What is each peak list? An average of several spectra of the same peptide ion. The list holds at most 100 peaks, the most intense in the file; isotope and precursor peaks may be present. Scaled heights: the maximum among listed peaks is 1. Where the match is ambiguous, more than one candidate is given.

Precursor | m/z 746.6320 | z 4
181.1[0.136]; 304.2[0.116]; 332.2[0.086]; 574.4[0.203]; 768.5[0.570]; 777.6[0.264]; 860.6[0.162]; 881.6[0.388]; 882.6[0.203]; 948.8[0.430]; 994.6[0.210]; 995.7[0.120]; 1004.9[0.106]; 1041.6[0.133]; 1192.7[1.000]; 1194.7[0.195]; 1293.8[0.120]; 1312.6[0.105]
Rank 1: YNAIGVYLHNAGGGDSTTPTLLGHLGAWK
Est. probability: 90%
Formula: C135H203N37O40 | Intensity explained: 63% | Stretches of unproven order: Y1-T17, P19-T20, G23-H24, L25-K29
Explained peaks:
332.2 b3-NH3
574.4 y5
768.5 y7
881.6 y8
882.6 y8 M+1
994.6 y9
1192.7 y11
1293.8 y12
1312.6 b13-H2O

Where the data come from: The material is from Zea mays. The method of fragmentation was HCD. MS2 resolution: low (0.5 m/z tolerance).